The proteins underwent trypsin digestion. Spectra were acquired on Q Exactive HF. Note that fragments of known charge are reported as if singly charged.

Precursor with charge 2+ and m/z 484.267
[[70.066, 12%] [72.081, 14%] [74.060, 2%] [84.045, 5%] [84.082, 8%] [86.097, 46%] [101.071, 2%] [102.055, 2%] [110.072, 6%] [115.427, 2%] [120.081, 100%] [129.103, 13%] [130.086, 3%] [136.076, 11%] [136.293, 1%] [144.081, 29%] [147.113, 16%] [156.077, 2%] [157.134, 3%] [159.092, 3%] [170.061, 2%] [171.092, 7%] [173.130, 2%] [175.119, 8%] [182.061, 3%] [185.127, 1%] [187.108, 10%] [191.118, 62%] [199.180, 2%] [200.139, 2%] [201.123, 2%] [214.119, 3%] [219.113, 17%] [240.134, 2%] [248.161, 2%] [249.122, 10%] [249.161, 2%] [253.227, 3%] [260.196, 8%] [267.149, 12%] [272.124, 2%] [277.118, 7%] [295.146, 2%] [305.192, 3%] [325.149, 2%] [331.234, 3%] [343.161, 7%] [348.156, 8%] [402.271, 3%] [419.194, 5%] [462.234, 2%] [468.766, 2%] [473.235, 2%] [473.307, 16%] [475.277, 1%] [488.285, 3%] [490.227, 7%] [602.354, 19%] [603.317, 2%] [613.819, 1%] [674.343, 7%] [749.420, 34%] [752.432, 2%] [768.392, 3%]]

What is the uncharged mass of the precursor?
Mass (neutral) 966.519 Da, computed as (m/z − 1.00728) × 2.

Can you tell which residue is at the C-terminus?
K, that is, lysine.

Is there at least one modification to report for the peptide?
Nope.

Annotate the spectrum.
y1 +K (147.113); y2 +I (260.196); y3 +A (331.234); y4 +A (402.271); y5 +A (473.307); y6 +E (602.354); y7 +F (749.420); b2 +AF (219.113); y1-18 (129.103); y1-17 (130.086); a2 (191.118); internal AI-28 (157.134); internal AI (185.127); internal AAA (214.119); internal FE-28 (249.122); internal FF-28 (267.149); internal EAA (272.124); internal FE (277.118); internal FF (295.146); internal EAAA (343.161); internal FEA (348.156); internal FEAA (419.194); Imm-E-18 (84.045); Imm-K-17 (84.082); Imm-L/I (86.097); Imm-E (102.055); Imm-F (120.081)

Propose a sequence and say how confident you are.
AFFEAAAIK
ID confidence: 99%
Also possible: none